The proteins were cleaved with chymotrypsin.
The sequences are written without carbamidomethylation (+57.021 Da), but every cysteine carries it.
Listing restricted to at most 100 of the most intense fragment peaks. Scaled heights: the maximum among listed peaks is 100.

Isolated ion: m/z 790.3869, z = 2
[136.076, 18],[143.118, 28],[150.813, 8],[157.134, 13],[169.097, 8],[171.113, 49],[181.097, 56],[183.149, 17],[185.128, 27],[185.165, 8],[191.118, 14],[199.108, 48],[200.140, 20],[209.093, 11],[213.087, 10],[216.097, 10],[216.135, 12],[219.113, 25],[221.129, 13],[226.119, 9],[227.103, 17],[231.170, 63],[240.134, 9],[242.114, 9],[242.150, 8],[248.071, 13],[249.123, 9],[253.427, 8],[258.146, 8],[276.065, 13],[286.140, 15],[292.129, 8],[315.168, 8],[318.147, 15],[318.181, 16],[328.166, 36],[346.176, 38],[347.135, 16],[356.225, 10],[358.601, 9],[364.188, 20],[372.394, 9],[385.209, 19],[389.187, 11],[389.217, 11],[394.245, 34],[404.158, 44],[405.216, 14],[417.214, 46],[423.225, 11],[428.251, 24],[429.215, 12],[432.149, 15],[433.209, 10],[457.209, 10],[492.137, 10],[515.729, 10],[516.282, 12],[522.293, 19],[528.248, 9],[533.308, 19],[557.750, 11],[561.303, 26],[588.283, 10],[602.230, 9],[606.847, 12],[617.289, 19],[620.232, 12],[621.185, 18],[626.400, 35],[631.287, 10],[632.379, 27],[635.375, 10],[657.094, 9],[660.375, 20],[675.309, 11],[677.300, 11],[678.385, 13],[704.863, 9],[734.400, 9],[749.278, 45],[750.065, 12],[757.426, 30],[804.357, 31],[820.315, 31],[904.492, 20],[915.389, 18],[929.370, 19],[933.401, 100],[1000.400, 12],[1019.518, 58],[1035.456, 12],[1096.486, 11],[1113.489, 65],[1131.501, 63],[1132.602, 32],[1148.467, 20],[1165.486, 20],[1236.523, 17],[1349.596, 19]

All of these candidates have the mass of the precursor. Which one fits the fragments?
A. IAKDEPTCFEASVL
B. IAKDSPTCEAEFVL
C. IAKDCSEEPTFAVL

C
Ion matches (b and y): 5 for A, 5 for B and 10 for C.

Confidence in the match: 99%
Assigned peaks: 157.134 -> a2 | 185.128 -> b2 | 231.170 -> y2 | 315.168 -> internal-AKD | 318.181 -> internal-FAV | 328.166 -> internal-PTF-18 | 346.176 -> internal-PTF | 404.158 -> internal-KDC | 417.214 -> internal-PTFA | 428.251 -> b4 | 492.137 -> internal-DCSE | 515.729 -> b9(2+) | 516.282 -> internal-PTFAV | 588.283 -> b5 | 675.309 -> b6 | 804.357 -> b7 | 915.389 -> b8-18 | 933.401 -> b8 | 1113.489 -> b10-18 | 1131.501 -> b10 | 1349.596 -> b12